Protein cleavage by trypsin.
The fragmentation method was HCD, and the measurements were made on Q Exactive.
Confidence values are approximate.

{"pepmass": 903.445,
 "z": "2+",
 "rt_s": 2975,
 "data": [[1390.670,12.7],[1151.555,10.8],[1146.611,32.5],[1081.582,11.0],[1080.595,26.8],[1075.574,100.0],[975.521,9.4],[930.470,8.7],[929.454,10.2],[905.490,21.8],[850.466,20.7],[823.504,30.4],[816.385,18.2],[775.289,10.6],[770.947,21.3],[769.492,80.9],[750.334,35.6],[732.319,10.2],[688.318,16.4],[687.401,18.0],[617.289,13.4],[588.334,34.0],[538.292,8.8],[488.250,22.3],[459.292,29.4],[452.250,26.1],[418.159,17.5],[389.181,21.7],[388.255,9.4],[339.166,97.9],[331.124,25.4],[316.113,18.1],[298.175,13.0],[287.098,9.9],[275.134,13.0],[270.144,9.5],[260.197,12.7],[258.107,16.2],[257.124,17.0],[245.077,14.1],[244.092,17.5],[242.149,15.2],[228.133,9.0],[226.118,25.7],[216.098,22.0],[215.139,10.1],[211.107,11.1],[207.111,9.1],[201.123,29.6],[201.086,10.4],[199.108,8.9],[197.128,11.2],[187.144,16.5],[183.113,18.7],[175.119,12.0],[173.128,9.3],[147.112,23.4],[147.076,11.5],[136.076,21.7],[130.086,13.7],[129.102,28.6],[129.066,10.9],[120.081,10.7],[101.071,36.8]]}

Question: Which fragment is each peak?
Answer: 147.112 y1, 260.197 y2, 388.255 y3, 459.292 y4, 588.334 y5, 687.401 y6, 850.466 y7, 1075.574 y9, 538.292 y9++, 1146.611 y10, 1390.670 y12, 201.123 b2, 129.102 y1-H2O, 130.086 y1-NH3, 183.113 b2-H2O, 270.144 b3-H2O, 173.128 a2, 316.113 internal DEA, 331.124 internal SQD, 389.181 internal PQY, 418.159 internal SSQD, 488.250 internal PQYV, 617.289 internal PQYVE, 101.071 immonium Q, 136.076 immonium Y

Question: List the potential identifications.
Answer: ISSQDEAPQYVEAQIK (confidence 90%)

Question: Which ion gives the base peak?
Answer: m/z: 1075.574 | Ion: y9 | Description: the last 9 residues (PQYVEAQIK), charge 1+

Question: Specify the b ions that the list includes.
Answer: b2.